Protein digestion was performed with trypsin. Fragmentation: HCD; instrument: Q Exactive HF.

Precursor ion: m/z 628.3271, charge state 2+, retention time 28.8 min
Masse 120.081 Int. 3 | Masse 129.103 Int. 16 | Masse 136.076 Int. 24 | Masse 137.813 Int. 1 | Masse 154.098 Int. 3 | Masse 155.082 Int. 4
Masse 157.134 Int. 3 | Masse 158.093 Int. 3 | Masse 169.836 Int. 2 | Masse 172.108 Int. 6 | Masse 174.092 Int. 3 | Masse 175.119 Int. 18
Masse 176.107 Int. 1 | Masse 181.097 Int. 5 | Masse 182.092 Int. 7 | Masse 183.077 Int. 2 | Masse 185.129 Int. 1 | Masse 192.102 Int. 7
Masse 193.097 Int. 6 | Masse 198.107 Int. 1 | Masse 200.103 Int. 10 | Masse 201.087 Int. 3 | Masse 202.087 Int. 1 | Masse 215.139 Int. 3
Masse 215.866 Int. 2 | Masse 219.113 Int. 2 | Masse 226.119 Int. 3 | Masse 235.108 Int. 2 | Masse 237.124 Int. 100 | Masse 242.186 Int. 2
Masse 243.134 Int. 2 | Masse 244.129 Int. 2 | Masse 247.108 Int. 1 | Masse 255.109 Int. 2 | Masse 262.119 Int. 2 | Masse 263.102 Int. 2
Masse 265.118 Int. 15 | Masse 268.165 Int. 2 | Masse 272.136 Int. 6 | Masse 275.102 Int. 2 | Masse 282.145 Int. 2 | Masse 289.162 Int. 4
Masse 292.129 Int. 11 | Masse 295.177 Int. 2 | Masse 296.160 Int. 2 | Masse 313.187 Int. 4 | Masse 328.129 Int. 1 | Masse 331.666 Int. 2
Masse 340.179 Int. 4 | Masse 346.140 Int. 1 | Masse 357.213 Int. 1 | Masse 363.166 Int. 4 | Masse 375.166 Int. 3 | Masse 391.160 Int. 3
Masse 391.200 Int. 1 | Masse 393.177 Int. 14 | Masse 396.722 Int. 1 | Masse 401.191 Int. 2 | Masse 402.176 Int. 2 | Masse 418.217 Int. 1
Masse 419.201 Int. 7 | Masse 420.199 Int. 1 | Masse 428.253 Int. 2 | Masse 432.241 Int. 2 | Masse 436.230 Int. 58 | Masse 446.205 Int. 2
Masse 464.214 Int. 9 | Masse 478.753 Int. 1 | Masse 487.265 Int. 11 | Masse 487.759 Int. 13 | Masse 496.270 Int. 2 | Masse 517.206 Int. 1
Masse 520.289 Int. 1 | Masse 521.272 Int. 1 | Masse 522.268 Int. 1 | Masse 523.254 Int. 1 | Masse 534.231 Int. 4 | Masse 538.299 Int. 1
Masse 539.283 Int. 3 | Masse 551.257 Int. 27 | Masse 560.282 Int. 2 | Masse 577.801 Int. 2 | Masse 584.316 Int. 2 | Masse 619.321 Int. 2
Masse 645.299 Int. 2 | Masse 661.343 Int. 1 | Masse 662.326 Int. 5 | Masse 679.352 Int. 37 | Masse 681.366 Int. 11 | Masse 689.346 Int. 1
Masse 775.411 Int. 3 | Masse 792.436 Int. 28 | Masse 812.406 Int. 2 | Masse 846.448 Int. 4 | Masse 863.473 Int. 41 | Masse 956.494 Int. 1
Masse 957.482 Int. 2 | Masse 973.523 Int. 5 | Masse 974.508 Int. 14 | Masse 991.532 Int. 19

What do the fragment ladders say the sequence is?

Precursor m/z 628.3271 at 2+ works out to 1254.640 Da neutral mass.

y series, read from the C-terminus, starting from water plus a proton (19.018):
y1 175.119: +156.101 = R
y2 289.162: +114.043 = N
y3 436.230: +147.068 = F
y4 551.257: +115.027 = D
y5 679.352: +128.095 = K
y6 792.436: +113.084 = L/I
y7 863.473: +71.037 = A
y8 991.532: +128.059 = Q
Final y -> MH+: 264.11 = a gap consistent with T + Y

The b ions, taken from the N-terminus, build up from a proton (1.007):
b2 265.118: +264.111 = a gap consistent with T + Y
b3 393.177: +128.059 = Q
b4 464.214: +71.037 = A

What the steps support is [264.111 Da]QALKDFNR; they leave the rest open. Read L as L or I.

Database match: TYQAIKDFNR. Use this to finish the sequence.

264.111 = TY (calculated 264.111)
Its calculated mass is 1254.636 Da, and the precursor gives 1254.640.

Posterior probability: 99%
Peak annotations: 120.081 [F immonium], 136.076 [Y immonium], 157.134 [int(AI-CO)], 158.093 [y1-NH3], 172.108 [int(QA-CO)], 175.119 [y1], 185.129 [int(AI)], 200.103 [int(QA)], 235.108 [int(DF-CO)], 237.124 [a2], 242.186 [int(IK)], 244.129 [int(KD)], 247.108 [b2-H2O], 262.119 [int(FN)], 263.102 [int(DF)], 265.118 [b2], 272.136 [y2-NH3], 289.162 [y2], 292.129 [int(YQ)], 313.187 [int(QAI)], 331.666 [y5-NH3++], 340.179 [y5++], 357.213 [int(IKD)], 363.166 [int(YQA)], 375.166 [b3-H2O], 391.200 [int(KDF)], 393.177 [b3], 396.722 [y6++], 418.217 [y3-H2O], 419.201 [y3-NH3], 428.253 [int(AIKD)], 432.241 [y7++], 436.230 [y3], 446.205 [b4-H2O], 464.214 [b4], 487.265 [y8-H2O++], 487.759 [y8-NH3++], 496.270 [y8++], 534.231 [y4-NH3], 551.257 [y4], 577.801 [y9++], 619.321 [p-H2O++], 661.343 [y5-H2O], 662.326 [y5-NH3], 679.352 [y5], 775.411 [y6-NH3], 792.436 [y6], 846.448 [y7-NH3], 863.473 [y7], 973.523 [y8-H2O], 974.508 [y8-NH3], 991.532 [y8]